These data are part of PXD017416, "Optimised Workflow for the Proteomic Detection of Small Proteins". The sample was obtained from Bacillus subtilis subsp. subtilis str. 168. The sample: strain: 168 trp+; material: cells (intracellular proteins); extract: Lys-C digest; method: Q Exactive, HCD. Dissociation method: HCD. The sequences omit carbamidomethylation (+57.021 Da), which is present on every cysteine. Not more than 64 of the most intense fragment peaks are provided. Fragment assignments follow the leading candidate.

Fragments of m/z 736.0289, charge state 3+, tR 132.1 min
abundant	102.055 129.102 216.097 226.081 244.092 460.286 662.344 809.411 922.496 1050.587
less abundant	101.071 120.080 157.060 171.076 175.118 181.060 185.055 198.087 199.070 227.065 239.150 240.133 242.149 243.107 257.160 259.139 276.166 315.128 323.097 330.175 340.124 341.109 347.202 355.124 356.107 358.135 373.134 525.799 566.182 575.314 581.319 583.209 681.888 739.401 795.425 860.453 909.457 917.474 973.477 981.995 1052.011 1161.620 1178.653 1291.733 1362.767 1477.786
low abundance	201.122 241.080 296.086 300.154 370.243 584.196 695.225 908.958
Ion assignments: 809.411 [y7], 922.496 [y8], 662.344 [y6], 460.286 [y4], 216.097 [a2], 244.092 [b2], 1050.587 [y9], 102.055 [imm(E)], 226.081 [b2-18], 1178.653 [y10], 120.080 [imm(F)], 347.202 [y3], 575.314 [y5], 175.118 [y1], 373.134 [b3], 1291.733 [y11], 1477.786 [y13], 981.995 [y17^2+], 917.474 [y16^2+], 1362.767 [y12], 227.065 [b2-17], 860.453 [y15^2+], 681.888 [y12^2+], 525.799 [y9^2+], 257.160 [internal QK], 101.071 [imm(Q)], 739.401 [y13^2+], 1161.620 [y10-17], 276.166 [y2], 243.107 [internal NQ], 356.107 [b3-17], 355.124 [b3-18], 358.135 [internal ENN], 242.149 [internal LQ], 583.209 [b5-18], 315.128 [internal QDA], 909.457 [y16-17^2+ iso1], 581.319 [y10-17^2+], 340.124 [internal ENN-18], 973.477 [y17-17^2+], 259.139 [y2-17], 330.175 [y3-17], 300.154 [internal DAL], 584.196 [b5-17], 370.243 [internal LQK], 908.958 [y16-17^2+]
ID: NEENNQDALQKLFSDIATR (0.99)
Modifications: none
Molecular formula: C92H148N28O35
Calculated mass: 2205.0662 Da
Precursor error: -0.6 ppm
Backbone bonds with an ion: 16 of 18
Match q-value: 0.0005
Source protein: Large ribosomal subunit protein bL17 (rplQ, P20277)
Order not shown by the fragments: N1-E2, N5-Q6